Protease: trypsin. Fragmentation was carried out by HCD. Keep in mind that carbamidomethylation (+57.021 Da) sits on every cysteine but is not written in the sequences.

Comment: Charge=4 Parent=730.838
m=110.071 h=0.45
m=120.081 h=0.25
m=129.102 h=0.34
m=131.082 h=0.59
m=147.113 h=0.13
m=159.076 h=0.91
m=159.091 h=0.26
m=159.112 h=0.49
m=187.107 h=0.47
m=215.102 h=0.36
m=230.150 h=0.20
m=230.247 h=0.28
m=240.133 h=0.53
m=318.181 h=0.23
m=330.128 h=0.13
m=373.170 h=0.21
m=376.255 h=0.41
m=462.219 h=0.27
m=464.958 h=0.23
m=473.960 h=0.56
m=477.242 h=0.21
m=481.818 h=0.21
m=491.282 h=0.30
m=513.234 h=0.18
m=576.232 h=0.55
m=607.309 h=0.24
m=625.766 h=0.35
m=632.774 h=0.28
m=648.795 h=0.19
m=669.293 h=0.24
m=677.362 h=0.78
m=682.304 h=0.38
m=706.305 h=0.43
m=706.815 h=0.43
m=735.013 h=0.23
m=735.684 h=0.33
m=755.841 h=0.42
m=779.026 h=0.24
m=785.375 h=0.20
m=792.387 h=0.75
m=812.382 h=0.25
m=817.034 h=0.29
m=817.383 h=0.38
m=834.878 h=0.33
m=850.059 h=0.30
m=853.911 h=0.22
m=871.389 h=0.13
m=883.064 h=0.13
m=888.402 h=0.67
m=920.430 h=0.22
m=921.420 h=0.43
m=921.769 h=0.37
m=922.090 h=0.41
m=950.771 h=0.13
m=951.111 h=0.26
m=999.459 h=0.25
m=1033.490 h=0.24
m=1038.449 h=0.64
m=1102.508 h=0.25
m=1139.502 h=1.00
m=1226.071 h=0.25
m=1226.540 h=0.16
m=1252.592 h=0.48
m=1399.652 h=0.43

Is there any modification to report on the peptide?
No, none to report.

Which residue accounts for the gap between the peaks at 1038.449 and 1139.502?
A difference of 101.053 is observed; it matches threonine (T), residue mass 101.048.

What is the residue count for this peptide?
25 residues in total.

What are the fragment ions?
- y1+, 147.113
- y3+, 376.255
- y4+, 491.282
- y5+, 677.362
- y6+, 792.387
- y7++, 462.219
- y8+, 1038.449
- y9+, 1139.502
- y10+, 1252.592
- y11+, 1399.652
- y13++, 785.375
- y14++, 853.911
- y15+++, 607.309
- y17++, 1033.490
- y18+++, 735.013
- y20+++, 817.034
- y21+++, 850.059
- y22+++, 888.402
- y23+++, 921.420
- b2+, 159.076
- b4+, 373.170
- b15++, 834.878
- b18++, 999.459
- y1-H2O+, 129.102
- b3-H2O+, 240.133
- a2+, 131.082
- a3+, 230.150
- int. SV-CO, 159.112
- int. SV, 187.107
- int. VD, 215.102
- int. GLF, 318.181
- int. DVD, 330.128
- immonium H, 110.071
- immonium F, 120.081
- immonium W, 159.091

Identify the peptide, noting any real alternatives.
1. ASVDVDMHMDLHGLFITDMDWDTKK 99%

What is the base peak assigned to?
Peak at m/z 1139.502, assigned y9+: the last 9 residues (TDMDWDTKK), charge 1+.